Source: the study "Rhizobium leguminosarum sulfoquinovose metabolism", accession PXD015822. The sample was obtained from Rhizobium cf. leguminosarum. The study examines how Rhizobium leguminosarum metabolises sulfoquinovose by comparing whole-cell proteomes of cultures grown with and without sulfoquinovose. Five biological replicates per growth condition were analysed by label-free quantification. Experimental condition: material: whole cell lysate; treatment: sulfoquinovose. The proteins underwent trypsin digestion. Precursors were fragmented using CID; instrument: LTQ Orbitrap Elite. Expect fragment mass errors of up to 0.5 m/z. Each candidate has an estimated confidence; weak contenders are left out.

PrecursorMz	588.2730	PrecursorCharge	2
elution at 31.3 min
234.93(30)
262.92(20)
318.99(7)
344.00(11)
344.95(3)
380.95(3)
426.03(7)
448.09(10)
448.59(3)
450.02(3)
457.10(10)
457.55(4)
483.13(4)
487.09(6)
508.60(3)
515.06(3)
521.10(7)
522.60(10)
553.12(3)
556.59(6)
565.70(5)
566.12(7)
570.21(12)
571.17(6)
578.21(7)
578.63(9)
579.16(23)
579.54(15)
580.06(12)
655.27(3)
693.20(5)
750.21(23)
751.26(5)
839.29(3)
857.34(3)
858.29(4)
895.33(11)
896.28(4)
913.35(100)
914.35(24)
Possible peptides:
- YVYGTAAMN[+0.9840]GK - 95%
Mods: deamidation on N9 | Chemical formula: C52H78N12O17S | Calculated mass: 1174.5329 Da | Intensity explained: 70% | Cleavages seen: 6 of 10 | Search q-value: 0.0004 | Stretches of unproven order: Y1-V2, T5-A6, N9-K11
Peak identities: [(913.35, "y9"), (234.93, "a2"), (914.35, "y9 M+1"), (579.16, "precursor-H2O^2"), (750.21, "y8"), (262.92, "b2"), (895.33, "y9-H2O"), (457.10, "y9^2"), (448.09, "y9-H2O^2"), (318.99, "y3"), (426.03, "b3"), (566.12, "b5-H2O"), (521.10, "y5"), (751.26, "y8 M+1"), (693.20, "y7"), (483.13, "b4"), (450.02, "y4"), (839.29, "b8-H2O"), (655.27, "b6"), (857.34, "b8")]